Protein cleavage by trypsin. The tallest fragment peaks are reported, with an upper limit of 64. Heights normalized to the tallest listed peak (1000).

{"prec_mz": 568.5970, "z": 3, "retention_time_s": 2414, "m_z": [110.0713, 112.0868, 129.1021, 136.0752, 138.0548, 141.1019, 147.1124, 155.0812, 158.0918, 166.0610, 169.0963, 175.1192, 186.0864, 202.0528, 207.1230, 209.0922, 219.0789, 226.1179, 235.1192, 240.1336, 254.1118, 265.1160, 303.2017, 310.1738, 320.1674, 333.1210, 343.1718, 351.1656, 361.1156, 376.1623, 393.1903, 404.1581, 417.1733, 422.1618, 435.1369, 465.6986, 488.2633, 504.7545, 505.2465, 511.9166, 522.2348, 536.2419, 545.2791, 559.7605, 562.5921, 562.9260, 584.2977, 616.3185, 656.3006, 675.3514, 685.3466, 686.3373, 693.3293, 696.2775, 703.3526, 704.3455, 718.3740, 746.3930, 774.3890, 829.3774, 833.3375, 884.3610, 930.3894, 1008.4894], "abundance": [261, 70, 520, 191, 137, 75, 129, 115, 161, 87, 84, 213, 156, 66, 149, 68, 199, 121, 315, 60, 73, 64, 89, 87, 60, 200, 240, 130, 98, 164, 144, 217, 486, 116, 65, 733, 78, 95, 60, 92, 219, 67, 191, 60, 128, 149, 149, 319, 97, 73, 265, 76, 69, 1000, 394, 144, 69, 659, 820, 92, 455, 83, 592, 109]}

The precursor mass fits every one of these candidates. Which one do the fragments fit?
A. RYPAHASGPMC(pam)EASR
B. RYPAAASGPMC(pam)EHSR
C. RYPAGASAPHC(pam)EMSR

(C)
Compare the matched b and y ions: 3 for A, 8 for B and 17 for C.

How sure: fairly high
Identified fragments:
mz,ion
696.2775,y5
774.3890,b8
465.6986,y7²⁺
746.3930,a8
930.3894,y7
417.1733,y6²⁺
833.3375,y6
703.3526,b7
616.3185,b6
235.1192,int(PH)
685.3466,b7-H2O
110.0713,immonium H
343.1718,b7-H2O²⁺
522.2348,y4
175.1192,y1
219.0789,int(MS)
136.0752,immonium Y
545.2791,b5
376.1623,y3-NH3
158.0918,y1-NH3
562.9260,p-NH3³⁺
207.1230,int(PH-CO)
393.1903,y3
562.5921,p-H2O³⁺
226.1179,int(PAG)
1008.4894,b10
656.3006,b12²⁺
504.7545,b10²⁺
169.0963,int(PA)
488.2633,b4
141.1019,int(PA-CO)
675.3514,a7
112.0868,immonium R-NH3
435.1369,int(C(pam)EM)
320.1674,b2